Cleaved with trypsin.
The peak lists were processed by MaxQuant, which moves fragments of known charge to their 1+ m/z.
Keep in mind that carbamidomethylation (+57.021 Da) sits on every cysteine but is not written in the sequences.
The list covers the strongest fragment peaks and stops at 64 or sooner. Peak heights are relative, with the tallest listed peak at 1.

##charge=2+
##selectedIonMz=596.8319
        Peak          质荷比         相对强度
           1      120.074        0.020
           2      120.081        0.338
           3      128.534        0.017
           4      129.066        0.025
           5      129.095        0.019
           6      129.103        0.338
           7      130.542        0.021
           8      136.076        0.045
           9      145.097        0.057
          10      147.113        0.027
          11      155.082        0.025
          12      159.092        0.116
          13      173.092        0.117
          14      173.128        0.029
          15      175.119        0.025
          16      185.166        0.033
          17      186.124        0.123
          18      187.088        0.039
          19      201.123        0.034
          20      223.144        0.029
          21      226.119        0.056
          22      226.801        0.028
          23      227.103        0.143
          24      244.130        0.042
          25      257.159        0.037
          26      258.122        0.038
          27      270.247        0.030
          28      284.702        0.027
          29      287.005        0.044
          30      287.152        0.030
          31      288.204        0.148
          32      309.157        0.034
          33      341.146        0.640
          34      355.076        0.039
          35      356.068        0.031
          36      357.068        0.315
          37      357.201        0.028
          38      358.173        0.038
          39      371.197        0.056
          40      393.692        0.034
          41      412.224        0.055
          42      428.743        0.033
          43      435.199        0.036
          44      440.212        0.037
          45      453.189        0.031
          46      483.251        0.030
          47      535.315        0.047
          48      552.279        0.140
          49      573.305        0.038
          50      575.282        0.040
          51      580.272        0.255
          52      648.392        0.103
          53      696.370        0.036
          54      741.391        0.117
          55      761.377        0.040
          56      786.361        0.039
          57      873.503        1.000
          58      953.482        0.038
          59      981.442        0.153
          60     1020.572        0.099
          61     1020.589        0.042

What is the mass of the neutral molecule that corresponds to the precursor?
Evaluating 2 × (m/z − 1.00728) gives 1191.649 Da.

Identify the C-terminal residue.
Lysine, i.e. K.

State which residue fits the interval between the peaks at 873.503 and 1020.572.
That is a gap of 147.069, so it matches phenylalanine (F) (residue mass 147.068).

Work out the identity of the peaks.
147.113 is y1 +K, 648.392 is y6, 873.503 is y8 +PQ, 1020.572 is y9 +F, 173.092 is b2 +TA, 129.103 is y1-H2O, 428.743 is y8-NH3++, 155.082 is b2-H2O, 145.097 is a2, 120.081 is imm(F)

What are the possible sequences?
TAFPQLSTLSK
Estimated confidence: very strong, 98%

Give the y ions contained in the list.
y1, y6, y8 and y9.

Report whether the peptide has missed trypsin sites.
Count: 0.

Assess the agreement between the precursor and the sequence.
Expected m/z 596.8322; deviation -0.6 ppm.

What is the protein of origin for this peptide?
NF-kappa-B inhibitor-interacting Ras-like protein isoform X1 (LOC118277129, A0A2H1V4V3, Spodoptera frugiperda), residues 196 to 206; it is shared, with other genes numbering 1.